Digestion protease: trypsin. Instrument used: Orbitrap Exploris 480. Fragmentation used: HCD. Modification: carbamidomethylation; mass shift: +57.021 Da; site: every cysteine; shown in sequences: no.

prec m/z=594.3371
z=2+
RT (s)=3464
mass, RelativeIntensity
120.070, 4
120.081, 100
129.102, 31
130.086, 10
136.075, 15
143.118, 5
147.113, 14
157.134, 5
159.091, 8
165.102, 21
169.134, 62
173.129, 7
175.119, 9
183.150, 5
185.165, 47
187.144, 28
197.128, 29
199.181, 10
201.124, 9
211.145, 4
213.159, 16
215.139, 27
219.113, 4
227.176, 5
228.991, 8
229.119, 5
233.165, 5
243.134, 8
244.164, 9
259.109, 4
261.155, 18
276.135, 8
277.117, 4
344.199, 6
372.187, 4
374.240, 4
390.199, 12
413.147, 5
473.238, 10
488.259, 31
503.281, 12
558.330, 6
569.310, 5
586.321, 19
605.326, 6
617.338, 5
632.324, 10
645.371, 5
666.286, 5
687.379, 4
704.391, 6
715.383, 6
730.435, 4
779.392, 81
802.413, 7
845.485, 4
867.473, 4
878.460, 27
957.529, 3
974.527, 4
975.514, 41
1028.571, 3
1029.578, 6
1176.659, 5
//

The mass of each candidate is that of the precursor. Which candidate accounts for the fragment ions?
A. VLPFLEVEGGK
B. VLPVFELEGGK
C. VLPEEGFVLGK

Option B. Matched b and y ions: 7 for A, 10 for B and 5 for C.

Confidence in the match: 0.99
Peak identities:
120.081: F immonium
779.392: y7
169.134: internal PV-CO
185.165: a2
975.514: y9
129.102: y1-H2O
488.259: y9++
197.128: internal PV
215.139: internal EL-CO
878.460: y8
586.321: internal PVFEL
261.155: y3
213.159: b2
147.113: y1
390.199: y4
503.281: y5
130.086: y1-NH3
632.324: y6
473.238: internal PVFE
243.134: internal EL
344.199: internal PVF
183.150: internal LP-CO
277.117: internal FE
372.187: y4-H2O
259.109: internal FE-H2O
211.145: internal LP